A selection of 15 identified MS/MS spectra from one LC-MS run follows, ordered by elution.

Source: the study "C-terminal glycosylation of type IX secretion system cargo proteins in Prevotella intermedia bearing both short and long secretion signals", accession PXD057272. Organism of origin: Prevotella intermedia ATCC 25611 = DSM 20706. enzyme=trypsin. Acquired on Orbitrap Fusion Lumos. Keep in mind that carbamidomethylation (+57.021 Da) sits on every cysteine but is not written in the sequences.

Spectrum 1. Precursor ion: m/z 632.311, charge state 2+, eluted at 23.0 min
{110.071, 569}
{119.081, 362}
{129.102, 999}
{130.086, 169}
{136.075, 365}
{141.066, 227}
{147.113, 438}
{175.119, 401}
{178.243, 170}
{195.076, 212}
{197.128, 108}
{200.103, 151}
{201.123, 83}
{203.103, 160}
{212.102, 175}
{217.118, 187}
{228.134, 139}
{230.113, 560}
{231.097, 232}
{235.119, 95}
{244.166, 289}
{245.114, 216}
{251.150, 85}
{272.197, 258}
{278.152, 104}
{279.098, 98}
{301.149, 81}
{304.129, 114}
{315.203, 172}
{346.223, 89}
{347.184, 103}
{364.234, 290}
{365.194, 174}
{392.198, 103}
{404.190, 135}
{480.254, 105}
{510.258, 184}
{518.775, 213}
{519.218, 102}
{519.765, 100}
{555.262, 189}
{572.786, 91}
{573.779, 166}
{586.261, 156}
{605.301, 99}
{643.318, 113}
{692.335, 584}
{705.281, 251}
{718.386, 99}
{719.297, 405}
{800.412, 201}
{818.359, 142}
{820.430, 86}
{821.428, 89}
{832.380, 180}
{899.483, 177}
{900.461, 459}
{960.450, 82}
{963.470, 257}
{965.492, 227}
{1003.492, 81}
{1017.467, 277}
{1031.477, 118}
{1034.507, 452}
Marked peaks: 110.071 H immonium; 129.102 y1-18; 130.086 y1-17; 136.075 Y immonium; 147.113 y1; 212.102 b2-18; 230.113 b2; 278.152 y2; 301.149 b3; 392.198 y3; 555.262 y4; 572.786 y10-18^2+; 692.335 b7-17; 963.470 y8; 1017.467 y9-17; 1034.507 y9
Peptide candidates:
1) TQAGTLHYNMK | almost certain
Modified residues: none
Monoisotopic mass: 1262.6078 Da
Matched intensity: 39%
Cleavages seen: 6 of 10
Species: Prevotella intermedia
Further peaks fit a co-eluting peptide: ILHPTCVQPAK (2+, m/z 632.34): 315.203 y3; 364.234 b3; 821.428 b7; 900.461 y8

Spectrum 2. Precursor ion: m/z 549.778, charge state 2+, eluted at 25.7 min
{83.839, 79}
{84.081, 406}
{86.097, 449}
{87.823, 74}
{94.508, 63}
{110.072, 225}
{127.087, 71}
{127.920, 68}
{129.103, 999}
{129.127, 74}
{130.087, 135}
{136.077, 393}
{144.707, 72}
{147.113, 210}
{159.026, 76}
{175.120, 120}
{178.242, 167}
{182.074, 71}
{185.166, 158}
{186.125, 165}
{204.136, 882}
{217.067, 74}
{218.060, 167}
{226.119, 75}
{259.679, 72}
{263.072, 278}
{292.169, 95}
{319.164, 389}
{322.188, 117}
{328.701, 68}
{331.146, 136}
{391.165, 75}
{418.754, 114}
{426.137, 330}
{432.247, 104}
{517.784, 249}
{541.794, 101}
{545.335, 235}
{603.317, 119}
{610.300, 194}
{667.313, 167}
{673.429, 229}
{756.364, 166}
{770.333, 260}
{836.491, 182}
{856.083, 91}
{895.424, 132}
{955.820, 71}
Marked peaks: 84.081 K-17 immonium; 86.097 L/I immonium; 129.103 y1-18; 130.087 y1-17; 136.077 Y immonium; 147.113 y1; 186.125 y2-18; 204.136 y2; 263.072 b2; 292.169 int. YK; 319.164 y3; 328.701 y6-17^2+; 418.754 y7^2+; 426.137 b3; 432.247 y4; 517.784 prec-64^2+; 545.335 y5; 603.317 b5-64; 667.313 b5; 673.429 y6; 836.491 y7; 895.424 b7
Peptide candidates:
1) M[Oxidation]DYKLIDGK | almost certain
Modified residues: oxidation on M1
Monoisotopic mass: 1097.5427 Da
Matched intensity: 68%
Cleavages seen: 7 of 8
Species: Prevotella intermedia

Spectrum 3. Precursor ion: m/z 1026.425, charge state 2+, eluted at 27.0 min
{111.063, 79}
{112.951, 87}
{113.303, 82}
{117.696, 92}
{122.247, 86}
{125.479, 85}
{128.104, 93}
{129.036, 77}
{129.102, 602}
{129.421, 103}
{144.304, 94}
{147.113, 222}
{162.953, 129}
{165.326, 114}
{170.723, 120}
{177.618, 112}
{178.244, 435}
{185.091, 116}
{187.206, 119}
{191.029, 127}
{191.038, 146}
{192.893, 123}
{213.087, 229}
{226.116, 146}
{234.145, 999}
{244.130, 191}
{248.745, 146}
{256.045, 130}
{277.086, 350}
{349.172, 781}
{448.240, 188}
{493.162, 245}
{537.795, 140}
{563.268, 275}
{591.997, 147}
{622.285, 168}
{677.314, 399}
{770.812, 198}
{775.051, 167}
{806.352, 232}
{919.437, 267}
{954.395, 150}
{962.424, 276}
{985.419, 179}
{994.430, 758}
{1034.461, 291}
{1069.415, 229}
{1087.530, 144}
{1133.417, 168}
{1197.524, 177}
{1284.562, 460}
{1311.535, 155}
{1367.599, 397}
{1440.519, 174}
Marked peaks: 129.102 y1-18; 147.113 y1; 213.087 b2-64; 234.145 y2; 244.130 int. DK; 277.086 b2; 349.172 y3; 448.240 y4; 493.162 b4; 563.268 y5; 677.314 y6; 806.352 y7; 919.437 y8; 994.430 prec-64^2+; 1034.461 y9; 1069.415 b9-64; 1133.417 b9; 1197.524 y10; 1284.562 y11; 1311.535 b11-64; 1367.599 y12-64
Peptide candidates:
1) M[Oxidation]ETDKM[Oxidation]SYDIENDVDSK | almost certain
Modified residues: oxidation on M1 and oxidation on M6
Monoisotopic mass: 2050.8347 Da
Matched intensity: 62%
Cleavages seen: 13 of 16

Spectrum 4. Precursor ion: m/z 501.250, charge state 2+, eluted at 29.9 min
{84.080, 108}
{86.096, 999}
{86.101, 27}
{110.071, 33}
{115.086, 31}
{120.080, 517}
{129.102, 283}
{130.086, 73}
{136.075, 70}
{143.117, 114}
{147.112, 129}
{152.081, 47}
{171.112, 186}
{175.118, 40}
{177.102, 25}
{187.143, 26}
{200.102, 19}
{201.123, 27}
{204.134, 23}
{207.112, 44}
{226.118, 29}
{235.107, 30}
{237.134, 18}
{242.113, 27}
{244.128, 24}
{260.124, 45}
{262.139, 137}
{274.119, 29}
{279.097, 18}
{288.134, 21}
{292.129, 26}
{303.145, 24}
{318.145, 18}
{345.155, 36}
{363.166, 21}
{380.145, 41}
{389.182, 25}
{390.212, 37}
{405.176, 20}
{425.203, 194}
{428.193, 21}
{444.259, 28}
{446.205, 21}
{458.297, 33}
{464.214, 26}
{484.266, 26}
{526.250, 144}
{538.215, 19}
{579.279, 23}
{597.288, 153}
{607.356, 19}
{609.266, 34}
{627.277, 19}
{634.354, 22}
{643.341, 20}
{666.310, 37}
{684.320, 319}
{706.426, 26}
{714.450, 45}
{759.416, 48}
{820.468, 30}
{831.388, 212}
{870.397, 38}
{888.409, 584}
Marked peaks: 84.080 K-17 immonium; 86.096 L/I immonium; 120.080 F immonium; 129.102 y1-18; 130.086 y1-17; 136.075 Y immonium; 143.117 a2; 147.112 y1; 171.112 b2; 207.112 int. FS-28; 235.107 int. FS; 242.113 int. SAT-18; 244.128 y2-18; 260.124 int. SAT; 262.139 y2; 274.119 int. GFS-18; 279.097 int. YD; 292.129 int. GFS; 363.166 int. GFSA; 380.145 int. TYD; 425.203 y3; 526.250 y4; 579.279 y5-18; 597.288 y5; 666.310 y6-18; 684.320 y6; 831.388 y7; 870.397 y8-18; 888.409 y8
Peptide candidates:
1) IGFSATYDK | almost certain
Modified residues: none
Monoisotopic mass: 1000.4866 Da
Matched intensity: 83%
Cleavages seen: 8 of 8

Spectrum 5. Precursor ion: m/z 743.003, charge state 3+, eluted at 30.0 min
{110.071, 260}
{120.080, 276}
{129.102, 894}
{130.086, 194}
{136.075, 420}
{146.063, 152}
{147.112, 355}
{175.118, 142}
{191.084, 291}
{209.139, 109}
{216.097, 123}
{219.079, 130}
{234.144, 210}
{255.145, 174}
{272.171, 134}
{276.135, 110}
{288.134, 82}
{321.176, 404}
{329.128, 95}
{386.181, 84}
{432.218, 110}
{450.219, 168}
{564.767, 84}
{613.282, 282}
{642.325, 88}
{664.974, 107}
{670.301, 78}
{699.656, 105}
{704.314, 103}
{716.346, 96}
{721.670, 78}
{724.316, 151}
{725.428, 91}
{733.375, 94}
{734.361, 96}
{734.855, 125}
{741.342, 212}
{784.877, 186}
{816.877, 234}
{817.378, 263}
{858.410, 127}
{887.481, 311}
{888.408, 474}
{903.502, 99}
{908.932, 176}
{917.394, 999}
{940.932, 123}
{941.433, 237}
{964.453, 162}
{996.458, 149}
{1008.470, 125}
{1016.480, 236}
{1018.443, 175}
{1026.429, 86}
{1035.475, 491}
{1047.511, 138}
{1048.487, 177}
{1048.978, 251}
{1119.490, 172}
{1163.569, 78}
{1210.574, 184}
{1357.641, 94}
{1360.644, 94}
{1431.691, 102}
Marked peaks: 110.071 H immonium; 120.080 F immonium; 129.102 y1-18; 130.086 y1-17; 136.075 Y immonium; 147.112 y1; 191.084 a2; 216.097 int. SQ; 219.079 b2; 234.144 y2; 276.135 int. M[Oxidation]K; 321.176 y3; 329.128 b3-18; 386.181 int. TFH; 450.219 y4; 613.282 y5; 670.301 b11^2+; 704.314 y11-17^2+; 721.670 prec-64^3+; 724.316 y6-17; 741.342 y6; 784.877 y13-64^2+; 816.877 y13^2+; 817.378 y13^2+ iso1; 888.408 y7; 908.932 y15-64^2+; 917.394 b8; 940.932 y15^2+; 941.433 y15^2+ iso1; 996.458 y16-17^2+; 1016.480 y17-64^2+; 1018.443 y8-17; 1035.475 y8; 1048.487 y17^2+; 1163.569 y9; 1360.644 y11-64; 1431.691 y12-64
Peptide candidates:
1) MSQTFHANM[Oxidation]KFFQYESSK | almost certain
Modified residues: oxidation on M9
Monoisotopic mass: 2225.9874 Da
Matched intensity: 72%
Cleavages seen: 14 of 17

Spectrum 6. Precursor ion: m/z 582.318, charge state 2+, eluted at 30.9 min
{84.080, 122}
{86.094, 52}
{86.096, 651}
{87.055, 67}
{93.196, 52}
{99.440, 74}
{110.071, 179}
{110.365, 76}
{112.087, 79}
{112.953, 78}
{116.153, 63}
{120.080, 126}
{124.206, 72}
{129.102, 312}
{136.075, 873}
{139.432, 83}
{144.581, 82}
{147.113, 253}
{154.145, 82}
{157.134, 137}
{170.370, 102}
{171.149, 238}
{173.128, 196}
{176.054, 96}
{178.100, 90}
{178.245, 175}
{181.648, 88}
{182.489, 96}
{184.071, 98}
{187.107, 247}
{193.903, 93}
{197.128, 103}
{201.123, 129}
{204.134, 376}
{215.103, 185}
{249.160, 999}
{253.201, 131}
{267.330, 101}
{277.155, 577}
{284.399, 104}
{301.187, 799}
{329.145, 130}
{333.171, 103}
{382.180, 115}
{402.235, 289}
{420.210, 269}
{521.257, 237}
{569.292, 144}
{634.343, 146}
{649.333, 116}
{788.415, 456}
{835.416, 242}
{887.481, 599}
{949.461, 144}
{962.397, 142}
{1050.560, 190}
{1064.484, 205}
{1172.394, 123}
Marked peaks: 84.080 K-17 immonium; 86.096 L/I immonium; 129.102 y1-18; 136.075 Y immonium; 147.113 y1; 187.107 y2-17; 204.134 y2; 249.160 a2; 277.155 b2; 301.187 y3; 402.235 y4; 788.415 y8; 887.481 y9
Peptide candidates:
1) IYVGSEITPGK | almost certain
Modified residues: none
Monoisotopic mass: 1162.6234 Da
Matched intensity: 54%
Cleavages seen: 6 of 10

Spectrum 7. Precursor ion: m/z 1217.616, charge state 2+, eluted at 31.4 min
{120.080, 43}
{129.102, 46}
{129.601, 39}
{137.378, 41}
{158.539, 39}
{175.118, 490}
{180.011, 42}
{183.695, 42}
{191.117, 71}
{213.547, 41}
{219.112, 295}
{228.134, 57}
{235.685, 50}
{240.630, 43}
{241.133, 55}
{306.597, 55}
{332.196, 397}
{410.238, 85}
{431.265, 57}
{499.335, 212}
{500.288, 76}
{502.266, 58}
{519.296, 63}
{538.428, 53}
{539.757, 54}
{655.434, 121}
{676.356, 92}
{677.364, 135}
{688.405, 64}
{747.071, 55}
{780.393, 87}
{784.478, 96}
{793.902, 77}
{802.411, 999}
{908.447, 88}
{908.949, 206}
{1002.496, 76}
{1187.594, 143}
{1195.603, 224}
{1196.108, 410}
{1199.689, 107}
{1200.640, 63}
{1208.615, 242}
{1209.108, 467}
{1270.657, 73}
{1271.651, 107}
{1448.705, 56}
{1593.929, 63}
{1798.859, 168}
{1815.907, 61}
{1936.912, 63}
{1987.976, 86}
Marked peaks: 120.080 F immonium; 175.118 y1; 191.117 a2; 219.112 b2; 332.196 b3; 431.265 b4; 499.335 y4; 500.288 b5-18; 655.434 y5; 784.478 y6; 793.902 y13-17^2+; 802.411 y13^2+; 908.447 y15^2+; 1002.496 y17^2+; 1208.615 prec-18^2+; 1209.108 prec-17^2+; 1270.657 y10-17; 1271.651 y10-17 iso1; 1798.859 y15-17; 1815.907 y15
Peptide candidates:
1) AFLVSTPDTNTPYNEERPVKR | highly likely
Modified residues: none
Monoisotopic mass: 2433.2288 Da
Matched intensity: 61%
Cleavages seen: 9 of 20

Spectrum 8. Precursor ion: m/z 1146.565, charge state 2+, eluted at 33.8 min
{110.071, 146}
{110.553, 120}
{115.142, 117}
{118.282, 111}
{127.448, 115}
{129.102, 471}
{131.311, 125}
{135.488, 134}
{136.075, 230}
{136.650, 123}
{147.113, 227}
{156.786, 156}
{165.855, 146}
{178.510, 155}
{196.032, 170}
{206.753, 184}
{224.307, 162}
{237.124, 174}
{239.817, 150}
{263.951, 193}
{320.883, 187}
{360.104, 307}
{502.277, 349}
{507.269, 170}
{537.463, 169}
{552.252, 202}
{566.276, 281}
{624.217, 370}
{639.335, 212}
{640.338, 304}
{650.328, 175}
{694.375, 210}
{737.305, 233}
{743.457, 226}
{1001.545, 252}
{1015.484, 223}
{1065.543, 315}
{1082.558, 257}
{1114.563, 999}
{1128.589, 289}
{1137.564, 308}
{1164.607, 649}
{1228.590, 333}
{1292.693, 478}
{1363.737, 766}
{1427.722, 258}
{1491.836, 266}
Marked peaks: 136.075 Y immonium; 237.124 a2; 360.104 int. DED; 502.277 y4-64; 566.276 y4; 624.217 b5; 694.375 y5; 737.305 b6; 743.457 y6-64; 1001.545 y8-64; 1065.543 y8; 1114.563 prec-64^2+; 1137.564 prec-18^2+; 1164.607 y9-64; 1228.590 y9; 1363.737 y11-64; 1427.722 y11; 1491.836 y12-64
Peptide candidates:
1) YTDEDLKAKYEELKPM[Oxidation]FR | highly likely
Modified residues: oxidation on M16
Monoisotopic mass: 2291.1144 Da
Matched intensity: 54%
Cleavages seen: 7 of 17

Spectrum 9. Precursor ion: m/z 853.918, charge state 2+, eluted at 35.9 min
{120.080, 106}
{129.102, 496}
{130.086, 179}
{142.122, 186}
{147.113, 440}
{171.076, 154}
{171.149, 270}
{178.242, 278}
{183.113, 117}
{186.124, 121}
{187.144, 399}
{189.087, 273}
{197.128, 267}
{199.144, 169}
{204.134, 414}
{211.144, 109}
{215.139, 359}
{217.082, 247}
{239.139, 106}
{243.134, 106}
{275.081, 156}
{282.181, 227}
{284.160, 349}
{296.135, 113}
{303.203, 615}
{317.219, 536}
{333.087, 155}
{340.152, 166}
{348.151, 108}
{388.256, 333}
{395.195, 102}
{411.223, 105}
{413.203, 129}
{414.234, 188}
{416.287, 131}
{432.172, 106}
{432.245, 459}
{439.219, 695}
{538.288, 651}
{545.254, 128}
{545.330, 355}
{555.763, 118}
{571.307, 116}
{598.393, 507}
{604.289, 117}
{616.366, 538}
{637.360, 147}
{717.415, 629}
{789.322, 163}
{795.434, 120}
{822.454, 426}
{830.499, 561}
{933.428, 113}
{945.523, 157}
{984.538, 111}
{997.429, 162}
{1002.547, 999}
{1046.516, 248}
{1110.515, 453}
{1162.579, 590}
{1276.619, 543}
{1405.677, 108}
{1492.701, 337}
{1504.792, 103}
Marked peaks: 129.102 y1-18; 130.086 y1-17; 147.113 y1; 171.076 int. TS-18; 187.144 a2; 189.087 int. TS; 197.128 b2-18; 215.139 b2; 217.082 int. SE; 243.134 int. IE; 275.081 int. NC; 284.160 b3-18; 303.203 y3; 333.087 int. CGD; 413.203 b4-18; 414.234 y4-18; 432.172 int. TSEN; 432.245 y4; 545.254 b5; 545.330 y5; 616.366 y6; 717.415 y7; 830.499 y8; 945.523 y9; 984.538 y10-18; 1002.547 y10; 1162.579 y11; 1276.619 y12; 1492.701 y14
Peptide candidates:
1) ITSENCGDLTAIEGVK | almost certain
Modified residues: only the fixed ones
Monoisotopic mass: 1705.8193 Da
Matched intensity: 56%
Cleavages seen: 12 of 15
Further peaks fit a co-eluting peptide: KFQESTM[Oxidation]ELPIALGK (2+, m/z 854.45): 204.134 y2; 317.219 y3; 388.256 y4; 598.393 y6; 997.429 b8; 1110.515 b9

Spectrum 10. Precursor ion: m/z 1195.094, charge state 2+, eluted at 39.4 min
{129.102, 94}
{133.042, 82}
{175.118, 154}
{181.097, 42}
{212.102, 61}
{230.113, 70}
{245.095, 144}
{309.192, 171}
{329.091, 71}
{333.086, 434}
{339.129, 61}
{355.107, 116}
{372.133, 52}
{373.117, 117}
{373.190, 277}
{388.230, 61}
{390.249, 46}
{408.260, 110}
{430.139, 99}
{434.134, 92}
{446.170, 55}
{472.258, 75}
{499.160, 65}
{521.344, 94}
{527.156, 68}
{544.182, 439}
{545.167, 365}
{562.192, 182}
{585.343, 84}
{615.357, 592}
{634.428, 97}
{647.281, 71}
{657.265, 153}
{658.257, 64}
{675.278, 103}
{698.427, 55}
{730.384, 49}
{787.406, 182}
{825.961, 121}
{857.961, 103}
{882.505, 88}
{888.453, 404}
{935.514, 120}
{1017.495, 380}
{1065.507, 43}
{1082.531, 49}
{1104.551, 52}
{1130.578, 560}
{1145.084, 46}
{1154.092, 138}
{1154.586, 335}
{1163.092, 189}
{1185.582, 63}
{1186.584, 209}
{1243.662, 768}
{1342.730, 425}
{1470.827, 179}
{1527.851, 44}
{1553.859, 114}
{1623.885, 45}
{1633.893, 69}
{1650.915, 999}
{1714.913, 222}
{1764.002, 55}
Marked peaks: 133.042 C(cam) immonium; 175.118 y1; 212.102 b2-18; 230.113 b2; 245.095 int. PM[Oxidation]; 333.086 int. CGD; 372.133 b3-18; 373.117 b3-17; 373.190 int. PM[Oxidation]K; 388.230 y3; 430.139 b4-17; 434.134 int. TCGD; 446.170 int. CGDI; 472.258 int. PM[Oxidation]KV; 544.182 b5-18; 545.167 b5-17; 562.192 b5; 585.343 int. PM[Oxidation]KVI; 615.357 y5; 647.281 a6; 657.265 b6-18; 675.278 b6; 698.427 int. PM[Oxidation]KVIL; 730.384 y6; 787.406 y7; 825.961 y15-64^2+; 857.961 y15^2+; 888.453 y8; 1017.495 y9; 1082.531 b10-64; 1130.578 y10; 1163.092 prec-64^2+; 1186.584 prec-17^2+; 1243.662 y11; 1342.730 y12; 1470.827 y13; 1553.859 y14-64; 1650.915 y15-64; 1714.913 y15; 1764.002 y16-64
Peptide candidates:
1) QTCGDIPM[Oxidation]KVILETGDLNNVR | almost certain
Modified residues: oxidation on M8
Monoisotopic mass: 2388.1777 Da
Matched intensity: 80%
Cleavages seen: 14 of 20

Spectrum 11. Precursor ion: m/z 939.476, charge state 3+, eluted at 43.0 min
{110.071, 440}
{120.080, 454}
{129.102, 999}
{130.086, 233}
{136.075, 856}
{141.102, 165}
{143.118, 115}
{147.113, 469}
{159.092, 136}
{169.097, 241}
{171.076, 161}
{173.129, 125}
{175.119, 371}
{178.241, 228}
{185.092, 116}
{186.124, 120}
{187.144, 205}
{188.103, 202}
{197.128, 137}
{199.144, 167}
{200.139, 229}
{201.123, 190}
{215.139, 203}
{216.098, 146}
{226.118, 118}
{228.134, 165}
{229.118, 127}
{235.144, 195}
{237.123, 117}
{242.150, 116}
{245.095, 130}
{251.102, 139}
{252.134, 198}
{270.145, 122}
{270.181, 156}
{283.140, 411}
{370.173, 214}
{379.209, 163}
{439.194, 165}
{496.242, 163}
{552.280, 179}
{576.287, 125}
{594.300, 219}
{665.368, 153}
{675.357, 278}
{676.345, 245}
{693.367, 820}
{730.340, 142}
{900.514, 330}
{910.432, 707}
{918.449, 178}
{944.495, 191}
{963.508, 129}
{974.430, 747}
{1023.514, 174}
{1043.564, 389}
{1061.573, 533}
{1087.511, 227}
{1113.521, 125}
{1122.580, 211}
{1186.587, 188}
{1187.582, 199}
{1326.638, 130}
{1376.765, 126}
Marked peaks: 110.071 H immonium; 120.080 F immonium; 129.102 y1-18; 130.086 y1-17; 136.075 Y immonium; 141.102 int. PA-28; 147.113 y1; 169.097 int. PA; 173.129 int. TV-28; 188.103 int. SQ-28; 197.128 int. VP; 200.139 int. QV-28; 201.123 int. TV; 216.098 int. SQ; 228.134 int. QV; 242.150 b2; 245.095 int. PM[Oxidation]; 252.134 int. PAT-18; 270.145 int. PAT; 283.140 int. PAN; 370.173 int. PANS; 379.209 b3; 439.194 y7^2+; 496.242 y4; 576.287 b5-18; 594.300 b5; 665.368 a6; 675.357 b6-18; 676.345 b6-17; 693.367 b6; 730.340 y6; 910.432 y8-64; 944.495 b9-18; 974.430 y8; 1023.514 y9-64; 1043.564 b10-18; 1061.573 b10; 1087.511 y9; 1122.580 y10-64; 1186.587 y10; 1187.582 y10 iso1
Peptide candidates:
1) QLHSQVPATVPANSSIVLPM[Oxidation]SFYADK | highly likely
Modified residues: oxidation on M20
Monoisotopic mass: 2815.4215 Da
Matched intensity: 76%
Cleavages seen: 12 of 25

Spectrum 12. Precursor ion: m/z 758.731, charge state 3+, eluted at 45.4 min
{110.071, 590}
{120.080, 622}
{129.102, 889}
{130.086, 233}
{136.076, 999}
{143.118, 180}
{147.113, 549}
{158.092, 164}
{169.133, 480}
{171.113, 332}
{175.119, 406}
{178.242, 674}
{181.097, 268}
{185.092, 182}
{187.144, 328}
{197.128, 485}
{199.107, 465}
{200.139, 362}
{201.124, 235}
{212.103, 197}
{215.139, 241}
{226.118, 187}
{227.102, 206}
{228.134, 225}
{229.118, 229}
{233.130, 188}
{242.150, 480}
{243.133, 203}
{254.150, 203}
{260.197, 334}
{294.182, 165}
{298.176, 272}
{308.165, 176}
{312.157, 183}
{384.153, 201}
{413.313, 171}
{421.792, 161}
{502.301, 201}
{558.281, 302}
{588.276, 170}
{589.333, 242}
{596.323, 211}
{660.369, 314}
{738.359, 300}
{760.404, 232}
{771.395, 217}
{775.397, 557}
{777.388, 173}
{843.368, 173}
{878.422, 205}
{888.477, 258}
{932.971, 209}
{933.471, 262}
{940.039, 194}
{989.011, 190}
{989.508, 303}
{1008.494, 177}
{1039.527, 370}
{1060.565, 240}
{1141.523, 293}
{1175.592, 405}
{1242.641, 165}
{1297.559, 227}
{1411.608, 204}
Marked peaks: 110.071 H immonium; 120.080 F immonium; 129.102 y1-18; 130.086 y1-17; 136.076 Y immonium; 147.113 y1; 169.133 a2; 197.128 b2; 260.197 y2; 298.176 b3; 502.301 y5; 589.333 y6; 660.369 y7; 738.359 y14^2+; 775.397 y8; 888.477 y9; 989.011 y19^2+; 989.508 y19^2+ iso1; 1039.527 y20^2+; 1060.565 y11; 1175.592 y12
Peptide candidates:
1) VPTIGFIAHYDTALDASGANIK | almost certain
Modified residues: none
Monoisotopic mass: 2273.1692 Da
Matched intensity: 46%
Cleavages seen: 12 of 21
Species: Prevotella intermedia

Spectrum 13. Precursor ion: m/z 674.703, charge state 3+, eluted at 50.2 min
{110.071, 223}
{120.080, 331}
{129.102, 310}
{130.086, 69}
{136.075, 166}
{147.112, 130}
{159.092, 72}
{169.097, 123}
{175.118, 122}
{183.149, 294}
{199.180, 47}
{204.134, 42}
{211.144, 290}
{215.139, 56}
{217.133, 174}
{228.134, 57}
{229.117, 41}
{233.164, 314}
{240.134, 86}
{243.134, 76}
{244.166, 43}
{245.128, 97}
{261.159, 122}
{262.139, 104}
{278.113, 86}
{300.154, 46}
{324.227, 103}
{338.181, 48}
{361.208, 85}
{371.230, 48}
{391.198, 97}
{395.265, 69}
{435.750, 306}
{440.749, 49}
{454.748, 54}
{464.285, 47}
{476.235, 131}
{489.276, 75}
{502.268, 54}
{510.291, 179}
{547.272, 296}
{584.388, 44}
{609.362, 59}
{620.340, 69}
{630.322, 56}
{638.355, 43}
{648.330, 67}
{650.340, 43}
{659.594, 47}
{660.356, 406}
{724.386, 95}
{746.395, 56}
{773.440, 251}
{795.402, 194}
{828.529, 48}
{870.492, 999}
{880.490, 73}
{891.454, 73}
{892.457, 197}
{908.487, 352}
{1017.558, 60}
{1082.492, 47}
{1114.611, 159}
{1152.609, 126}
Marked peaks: 120.080 F immonium; 129.102 y1-18; 130.086 y1-17; 136.075 Y immonium; 147.112 y1; 183.149 int. LP-28; 211.144 int. LP; 215.139 int. IE-28; 217.133 int. PF-28; 228.134 int. NL; 233.164 a2; 243.134 int. IE; 245.128 int. PF; 261.159 b2; 262.139 y2; 278.113 int. YN; 300.154 int. IAD; 324.227 int. PLI; 361.208 y3; 371.230 int. IEK; 391.198 int. YNL; 395.265 int. PLIA; 435.750 y8^2+; 454.748 b7^2+; 476.235 y4; 510.291 int. PLIAD; 547.272 y5; 609.362 int. PLIADV; 660.356 y6; 773.440 y7; 795.402 b6; 870.492 y8; 880.490 a7; 891.454 b7-17; 908.487 b7; 1017.558 y9; 1114.611 y10; 1152.609 b9
Peptide candidates:
1) FIEKYNLPFPLIADVDK | almost certain
Modified residues: none
Monoisotopic mass: 2021.0874 Da
Matched intensity: 78%
Cleavages seen: 12 of 16
Species: Prevotella intermedia

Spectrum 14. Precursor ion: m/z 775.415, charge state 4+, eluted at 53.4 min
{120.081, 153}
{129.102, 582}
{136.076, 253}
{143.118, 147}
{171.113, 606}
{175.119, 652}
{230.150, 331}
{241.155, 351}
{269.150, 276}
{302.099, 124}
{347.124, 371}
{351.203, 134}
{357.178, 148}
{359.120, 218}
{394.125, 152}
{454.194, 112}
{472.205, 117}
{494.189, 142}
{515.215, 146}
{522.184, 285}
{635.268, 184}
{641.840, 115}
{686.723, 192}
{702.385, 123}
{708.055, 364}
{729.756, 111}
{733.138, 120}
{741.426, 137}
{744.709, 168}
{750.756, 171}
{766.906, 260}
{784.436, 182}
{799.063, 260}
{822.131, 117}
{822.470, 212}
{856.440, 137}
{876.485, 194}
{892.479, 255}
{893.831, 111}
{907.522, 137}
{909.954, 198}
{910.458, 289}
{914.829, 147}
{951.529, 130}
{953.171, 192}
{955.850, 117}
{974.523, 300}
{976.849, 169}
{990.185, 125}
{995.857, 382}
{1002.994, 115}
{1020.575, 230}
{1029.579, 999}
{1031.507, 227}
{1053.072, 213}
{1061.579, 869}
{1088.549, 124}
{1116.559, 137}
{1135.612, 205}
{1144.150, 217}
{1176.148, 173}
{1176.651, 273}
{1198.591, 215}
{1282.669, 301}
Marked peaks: 120.081 F immonium; 136.076 Y immonium; 143.118 a2; 171.113 b2; 175.119 y1; 302.099 int. ADD; 357.178 b4; 359.120 int. GADD; 394.125 int. DDY; 454.194 b5-18; 472.205 b5; 635.268 b6; 708.055 y17^3+; 750.756 y18^3+; 784.436 y19^3+; 822.131 y20^3+; 822.470 y20^3+ iso1; 876.485 y21^3+; 914.829 y22^3+; 953.171 y23^3+; 976.849 y24^3+; 995.857 y25^3+; 1029.579 y17-64^2+; 1053.072 y17-17^2+; 1061.579 y17^2+; 1144.150 y19-64^2+; 1176.148 y19^2+; 1176.651 y19^2+ iso1
Peptide candidates:
1) IGADDYITKPFSM[Oxidation]EELVFRIEAILRR | highly likely
Modified residues: oxidation on M13
Monoisotopic mass: 3097.6270 Da
Matched intensity: 51%
Cleavages seen: 10 of 25

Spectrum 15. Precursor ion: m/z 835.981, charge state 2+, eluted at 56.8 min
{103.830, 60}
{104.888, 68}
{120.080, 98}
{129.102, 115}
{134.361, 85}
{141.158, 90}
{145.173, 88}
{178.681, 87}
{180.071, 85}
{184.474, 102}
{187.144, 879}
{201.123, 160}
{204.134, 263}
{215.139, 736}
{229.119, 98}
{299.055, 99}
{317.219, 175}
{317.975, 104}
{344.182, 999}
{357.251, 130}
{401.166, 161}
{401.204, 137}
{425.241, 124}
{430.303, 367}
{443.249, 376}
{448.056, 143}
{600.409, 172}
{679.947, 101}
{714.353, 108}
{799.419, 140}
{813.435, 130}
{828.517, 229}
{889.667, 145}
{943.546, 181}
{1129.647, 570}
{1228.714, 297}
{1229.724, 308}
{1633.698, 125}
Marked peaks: 129.102 y1-18; 187.144 a2; 201.123 int. EV-28; 204.134 y2; 215.139 b2; 229.119 int. EV; 317.219 y3; 344.182 b3; 401.166 int. DVEG; 401.204 int. VSVD; 425.241 b4-18; 430.303 y4; 443.249 b4; 600.409 y6; 828.517 y8; 943.546 y9; 1129.647 y11; 1228.714 y12; 1229.724 y12 iso1
Peptide candidates:
1) TLEVVSVDVEGILLGK | almost certain
Modified residues: none
Monoisotopic mass: 1669.9502 Da
Matched intensity: 76%
Cleavages seen: 10 of 15